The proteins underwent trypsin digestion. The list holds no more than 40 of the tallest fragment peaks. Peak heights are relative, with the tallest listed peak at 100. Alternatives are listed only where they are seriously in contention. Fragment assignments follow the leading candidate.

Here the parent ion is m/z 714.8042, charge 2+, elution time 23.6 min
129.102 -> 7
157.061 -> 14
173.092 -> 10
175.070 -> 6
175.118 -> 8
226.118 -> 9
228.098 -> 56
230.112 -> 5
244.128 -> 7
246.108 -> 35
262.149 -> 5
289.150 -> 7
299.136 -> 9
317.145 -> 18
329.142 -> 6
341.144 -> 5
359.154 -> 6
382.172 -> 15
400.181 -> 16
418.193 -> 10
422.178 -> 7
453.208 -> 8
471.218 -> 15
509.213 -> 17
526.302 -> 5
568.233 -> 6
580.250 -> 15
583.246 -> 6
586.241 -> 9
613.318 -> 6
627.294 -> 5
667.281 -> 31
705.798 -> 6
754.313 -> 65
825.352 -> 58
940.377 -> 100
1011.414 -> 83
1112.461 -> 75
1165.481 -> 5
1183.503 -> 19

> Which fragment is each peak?
| m/z | ion |
|---|---|
| 175.118 | y1+ |
| 262.149 | y2+ |
| 422.178 | y3+ |
| 509.213 | y4+ |
| 580.250 | y5+ |
| 667.281 | y6+ |
| 754.313 | y7+ |
| 825.352 | y8+ |
| 940.377 | y9+ |
| 1011.414 | y10+ |
| 1112.461 | y11+ |
| 1183.503 | y12+ |
| 175.070 | b2+ |
| 246.108 | b3+ |
| 317.145 | b4+ |
| 418.193 | b5+ |
| 1165.481 | y12-H2O+ |
| 583.246 | y12-H2O++ |
| 157.061 | b2-H2O+ |
| 228.098 | b3-H2O+ |
| 299.136 | b4-H2O+ |
| 400.181 | b5-H2O+ |
| 471.218 | b6-H2O+ |
| 586.241 | b7-H2O+ |
| 289.150 | a4+ |
| 705.798 | p-H2O++ |
| 173.092 | AT internal |
| 226.118 | AAT-H2O internal |
| 230.112 | SAA internal |
| 244.128 | AAT internal |
| 359.154 | ATAN[+0.9840] internal |

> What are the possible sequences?
SSAATAN[+0.9840]ASSASC[+57.0215]SR 0.99

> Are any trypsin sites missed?
No.

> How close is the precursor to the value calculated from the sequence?
The calculated m/z is 714.8046, so the error is -0.6 ppm.